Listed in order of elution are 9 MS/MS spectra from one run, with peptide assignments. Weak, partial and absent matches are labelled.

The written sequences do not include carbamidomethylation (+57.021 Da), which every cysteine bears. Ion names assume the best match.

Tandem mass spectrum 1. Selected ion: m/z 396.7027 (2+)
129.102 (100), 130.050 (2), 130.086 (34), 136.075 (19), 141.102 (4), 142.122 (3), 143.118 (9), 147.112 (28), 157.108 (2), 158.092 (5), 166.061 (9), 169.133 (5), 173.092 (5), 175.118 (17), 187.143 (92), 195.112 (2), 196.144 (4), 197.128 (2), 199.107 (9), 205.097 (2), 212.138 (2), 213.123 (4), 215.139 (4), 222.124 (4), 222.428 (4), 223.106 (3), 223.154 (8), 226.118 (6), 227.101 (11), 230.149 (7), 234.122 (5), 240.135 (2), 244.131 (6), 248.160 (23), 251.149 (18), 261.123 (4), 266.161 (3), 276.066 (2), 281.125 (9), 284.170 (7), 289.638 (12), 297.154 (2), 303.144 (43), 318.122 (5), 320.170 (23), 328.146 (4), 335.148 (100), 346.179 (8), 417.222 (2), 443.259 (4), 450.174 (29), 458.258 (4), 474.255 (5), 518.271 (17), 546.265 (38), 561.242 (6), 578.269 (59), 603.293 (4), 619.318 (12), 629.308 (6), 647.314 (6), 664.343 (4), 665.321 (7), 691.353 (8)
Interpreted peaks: no ion series assigned
Shortlist: no peptide assigned
Measured neutral mass: 791.391 Da

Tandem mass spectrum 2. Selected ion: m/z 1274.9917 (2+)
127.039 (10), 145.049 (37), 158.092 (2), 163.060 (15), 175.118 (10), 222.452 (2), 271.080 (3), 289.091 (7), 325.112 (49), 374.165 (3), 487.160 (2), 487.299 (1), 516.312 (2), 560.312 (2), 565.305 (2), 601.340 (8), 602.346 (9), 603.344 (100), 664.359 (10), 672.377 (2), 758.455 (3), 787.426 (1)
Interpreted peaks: no ion series assigned
Shortlist: no confident match
Measured neutral mass: 2547.969 Da

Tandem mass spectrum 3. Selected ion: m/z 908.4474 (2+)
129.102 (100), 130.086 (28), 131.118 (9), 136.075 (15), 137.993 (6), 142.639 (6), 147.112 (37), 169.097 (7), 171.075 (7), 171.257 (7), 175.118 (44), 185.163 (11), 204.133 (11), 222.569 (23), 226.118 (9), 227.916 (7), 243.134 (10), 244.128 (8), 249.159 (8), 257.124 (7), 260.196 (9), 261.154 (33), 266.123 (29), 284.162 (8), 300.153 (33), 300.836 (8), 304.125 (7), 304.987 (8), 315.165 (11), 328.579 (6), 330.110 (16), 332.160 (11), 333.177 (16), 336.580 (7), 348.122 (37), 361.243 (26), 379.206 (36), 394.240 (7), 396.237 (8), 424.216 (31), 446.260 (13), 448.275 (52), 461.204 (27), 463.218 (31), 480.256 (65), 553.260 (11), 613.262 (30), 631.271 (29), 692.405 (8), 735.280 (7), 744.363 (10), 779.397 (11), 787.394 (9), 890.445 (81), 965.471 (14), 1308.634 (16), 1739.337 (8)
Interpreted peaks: no ion series assigned
Shortlist: no reliable match
Measured neutral mass: 1814.880 Da

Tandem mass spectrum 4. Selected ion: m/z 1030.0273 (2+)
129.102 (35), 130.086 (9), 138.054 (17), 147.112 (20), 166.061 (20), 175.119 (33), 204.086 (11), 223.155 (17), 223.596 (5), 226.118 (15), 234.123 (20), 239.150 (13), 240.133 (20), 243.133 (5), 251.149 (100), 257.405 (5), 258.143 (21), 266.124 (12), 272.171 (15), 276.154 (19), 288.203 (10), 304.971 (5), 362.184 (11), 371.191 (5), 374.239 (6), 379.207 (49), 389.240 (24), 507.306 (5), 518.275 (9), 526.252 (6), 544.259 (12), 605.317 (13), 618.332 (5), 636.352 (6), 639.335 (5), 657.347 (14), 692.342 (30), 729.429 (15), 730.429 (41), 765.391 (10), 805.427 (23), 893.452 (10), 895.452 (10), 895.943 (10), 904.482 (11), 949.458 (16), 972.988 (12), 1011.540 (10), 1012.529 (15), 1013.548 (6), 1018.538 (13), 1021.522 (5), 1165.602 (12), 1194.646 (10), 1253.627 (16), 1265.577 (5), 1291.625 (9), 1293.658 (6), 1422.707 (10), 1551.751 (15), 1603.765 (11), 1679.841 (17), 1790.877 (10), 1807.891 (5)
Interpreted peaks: no ion series assigned
Shortlist: no confident match
Measured neutral mass: 2058.040 Da

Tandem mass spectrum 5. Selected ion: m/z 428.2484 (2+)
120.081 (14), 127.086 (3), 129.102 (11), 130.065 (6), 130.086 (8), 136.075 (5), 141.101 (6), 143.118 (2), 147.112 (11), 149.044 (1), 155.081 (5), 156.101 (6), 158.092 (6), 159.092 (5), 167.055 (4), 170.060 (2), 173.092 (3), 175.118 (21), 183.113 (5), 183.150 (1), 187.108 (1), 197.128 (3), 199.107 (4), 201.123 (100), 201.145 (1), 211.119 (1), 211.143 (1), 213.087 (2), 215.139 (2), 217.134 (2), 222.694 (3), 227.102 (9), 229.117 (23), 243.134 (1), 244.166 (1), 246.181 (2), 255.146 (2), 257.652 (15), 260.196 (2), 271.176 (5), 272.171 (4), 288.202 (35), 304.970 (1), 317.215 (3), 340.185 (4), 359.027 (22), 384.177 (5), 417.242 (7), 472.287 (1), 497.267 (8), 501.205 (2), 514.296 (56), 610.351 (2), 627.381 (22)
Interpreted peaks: 158.092 y1-NH3, 175.118 y1, 183.150 int. LP-CO, 199.107 int. PE-CO, 201.123 a2, 211.143 int. LP, 215.139 int. EI-CO, 227.102 int. PE, 229.117 b2, 243.134 int. EI, 257.652 y4 2+, 271.176 y2-NH3, 288.202 y2, 340.185 int. LPE, 417.242 y3, 497.267 y4-NH3, 514.296 y4, 610.351 y5-NH3, 627.381 y5
Shortlist:
- DILPEIR | doubtful
- DLIPELR | doubtful
- DIIPELR | doubtful
Leucine and isoleucine cannot be told apart here.
Measured neutral mass: 854.482 Da

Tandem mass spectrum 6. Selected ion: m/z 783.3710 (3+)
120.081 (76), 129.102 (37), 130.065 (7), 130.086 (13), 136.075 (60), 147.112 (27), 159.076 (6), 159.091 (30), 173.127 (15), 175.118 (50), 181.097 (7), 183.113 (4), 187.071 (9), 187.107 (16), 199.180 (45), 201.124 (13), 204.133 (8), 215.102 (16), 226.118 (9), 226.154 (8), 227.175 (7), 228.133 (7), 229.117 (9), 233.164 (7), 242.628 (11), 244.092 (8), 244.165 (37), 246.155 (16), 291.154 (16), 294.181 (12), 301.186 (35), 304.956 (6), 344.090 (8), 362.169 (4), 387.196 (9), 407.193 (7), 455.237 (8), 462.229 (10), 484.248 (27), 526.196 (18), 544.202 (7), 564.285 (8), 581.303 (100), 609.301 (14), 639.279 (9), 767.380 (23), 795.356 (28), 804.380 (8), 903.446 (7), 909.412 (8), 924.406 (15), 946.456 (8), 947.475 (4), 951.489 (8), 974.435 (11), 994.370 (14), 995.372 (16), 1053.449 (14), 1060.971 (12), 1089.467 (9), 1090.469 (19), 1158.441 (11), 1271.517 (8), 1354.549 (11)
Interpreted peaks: no ion series assigned
Shortlist: unknown
Measured neutral mass: 2347.091 Da

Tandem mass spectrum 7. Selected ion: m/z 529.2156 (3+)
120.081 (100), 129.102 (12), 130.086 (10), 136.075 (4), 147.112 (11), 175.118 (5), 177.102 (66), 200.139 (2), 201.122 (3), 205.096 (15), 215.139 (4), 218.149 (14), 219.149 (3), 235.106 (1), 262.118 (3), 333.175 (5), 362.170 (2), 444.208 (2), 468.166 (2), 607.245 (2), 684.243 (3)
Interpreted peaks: no ion series assigned
Shortlist: unassigned
Measured neutral mass: 1584.625 Da

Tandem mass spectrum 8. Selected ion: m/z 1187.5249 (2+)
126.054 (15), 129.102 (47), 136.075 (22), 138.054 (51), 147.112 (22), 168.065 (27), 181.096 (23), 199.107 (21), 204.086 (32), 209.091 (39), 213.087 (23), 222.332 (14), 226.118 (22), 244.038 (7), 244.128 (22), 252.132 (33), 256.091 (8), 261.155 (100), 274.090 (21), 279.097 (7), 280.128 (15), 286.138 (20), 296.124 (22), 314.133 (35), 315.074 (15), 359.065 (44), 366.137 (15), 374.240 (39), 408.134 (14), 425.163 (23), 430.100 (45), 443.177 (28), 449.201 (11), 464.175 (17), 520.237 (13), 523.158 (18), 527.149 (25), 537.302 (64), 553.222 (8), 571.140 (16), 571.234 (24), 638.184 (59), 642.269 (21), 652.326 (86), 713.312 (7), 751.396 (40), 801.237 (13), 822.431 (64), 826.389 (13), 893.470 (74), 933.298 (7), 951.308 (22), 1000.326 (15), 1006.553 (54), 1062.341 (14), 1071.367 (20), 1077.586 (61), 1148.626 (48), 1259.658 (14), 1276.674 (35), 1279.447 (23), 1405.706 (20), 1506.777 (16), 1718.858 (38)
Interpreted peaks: no ion series assigned
Shortlist: unassigned
Measured neutral mass: 2373.035 Da

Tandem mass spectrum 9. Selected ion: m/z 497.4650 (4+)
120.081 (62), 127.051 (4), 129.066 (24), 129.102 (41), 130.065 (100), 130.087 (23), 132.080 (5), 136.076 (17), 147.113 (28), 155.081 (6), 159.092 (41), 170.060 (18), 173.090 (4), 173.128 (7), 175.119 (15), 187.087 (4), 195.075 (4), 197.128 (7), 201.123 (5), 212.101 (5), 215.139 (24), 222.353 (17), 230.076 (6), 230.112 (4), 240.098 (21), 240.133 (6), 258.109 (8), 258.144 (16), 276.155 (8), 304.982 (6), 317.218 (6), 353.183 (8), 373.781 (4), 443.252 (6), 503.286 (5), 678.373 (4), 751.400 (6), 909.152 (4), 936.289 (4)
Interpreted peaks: no ion series assigned
Shortlist: unidentified
Measured neutral mass: 1985.831 Da

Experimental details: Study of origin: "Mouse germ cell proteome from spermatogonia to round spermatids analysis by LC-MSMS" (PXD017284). The sample was taken from Mus musculus. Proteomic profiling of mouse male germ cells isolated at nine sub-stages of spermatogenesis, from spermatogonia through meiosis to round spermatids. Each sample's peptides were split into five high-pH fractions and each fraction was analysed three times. Conditions of this sample: material: male germ cells; fraction: fraction 1. Protein cleavage by trypsin. Fragmentation was carried out by HCD, with Q Exactive HF as the instrument.